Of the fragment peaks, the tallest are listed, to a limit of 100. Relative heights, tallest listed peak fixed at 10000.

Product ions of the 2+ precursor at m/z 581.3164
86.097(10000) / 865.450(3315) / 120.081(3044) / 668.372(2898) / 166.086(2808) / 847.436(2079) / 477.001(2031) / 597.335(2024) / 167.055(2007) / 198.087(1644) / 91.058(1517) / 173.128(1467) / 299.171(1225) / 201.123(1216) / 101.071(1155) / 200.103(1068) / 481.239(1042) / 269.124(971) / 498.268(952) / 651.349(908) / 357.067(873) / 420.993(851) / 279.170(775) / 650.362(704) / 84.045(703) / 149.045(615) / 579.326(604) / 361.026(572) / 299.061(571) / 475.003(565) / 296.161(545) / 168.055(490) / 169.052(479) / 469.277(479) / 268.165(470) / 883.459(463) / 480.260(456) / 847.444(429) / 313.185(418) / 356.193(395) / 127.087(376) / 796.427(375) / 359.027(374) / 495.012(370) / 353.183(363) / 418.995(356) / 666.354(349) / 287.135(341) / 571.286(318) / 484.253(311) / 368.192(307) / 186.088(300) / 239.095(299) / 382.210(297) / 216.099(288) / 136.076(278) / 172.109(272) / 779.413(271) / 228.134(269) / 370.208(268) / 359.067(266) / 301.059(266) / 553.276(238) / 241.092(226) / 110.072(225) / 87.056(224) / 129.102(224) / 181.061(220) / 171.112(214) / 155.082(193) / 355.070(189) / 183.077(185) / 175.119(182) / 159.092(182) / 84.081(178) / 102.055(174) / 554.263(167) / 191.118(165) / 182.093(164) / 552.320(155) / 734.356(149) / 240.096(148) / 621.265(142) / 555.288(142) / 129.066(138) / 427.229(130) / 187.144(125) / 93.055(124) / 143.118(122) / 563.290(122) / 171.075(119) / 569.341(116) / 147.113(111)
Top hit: QAIGQVAQSLF (99%)
Mods: none; Intensity explained: 66%; Bonds covered: 9 of 10; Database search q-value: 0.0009; Source protein: Arginine deiminase (arcA, P13981); Location: 247-257; Taxon: Pseudomonas aeruginosa
Fragment assignments: 86.10 -> L/I immonium, 865.45 -> b9-H2O, 120.08 -> F immonium, 668.37 -> b7, 166.09 -> y1, 597.34 -> b6, 198.09 -> internal-QS-H2O, 173.13 -> internal-SL-CO, 299.17 -> internal-IGQ, 201.12 -> internal-SL, 101.07 -> a1, 200.10 -> b2, 481.24 -> b5-NH3, 269.12 -> internal-AQS-H2O, 498.27 -> b5, 651.35 -> b7-NH3, 279.17 -> y2, 650.36 -> b7-H2O, 84.05 -> Q-NH3 immonium, 579.33 -> b6-H2O, 296.16 -> b3-NH3, 883.46 -> b9, 480.26 -> b5-H2O, 313.19 -> b3, 356.19 -> internal-GQVA, 796.43 -> b8, 353.18 -> b4-NH3, 287.14 -> internal-AQS, 186.09 -> internal-GQ, 216.10 -> internal-QS, 172.11 -> a2, 228.13 -> internal-QV, 370.21 -> b4, 171.11 -> internal-IG, 183.08 -> b2-NH3, 182.09 -> b2-H2O, 427.23 -> internal-QVAQ, 143.12 -> internal-IG-CO, 569.34 -> a6

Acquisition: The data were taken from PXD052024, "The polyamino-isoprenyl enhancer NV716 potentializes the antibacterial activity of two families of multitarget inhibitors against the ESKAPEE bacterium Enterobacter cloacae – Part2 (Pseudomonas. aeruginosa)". organism=Pseudomonas aeruginosa BWHPSA046. Protein cleavage by trypsin. Instrument of acquisition: Q Exactive Plus. The software merged each recognised isotope cluster into one peak at charge 1.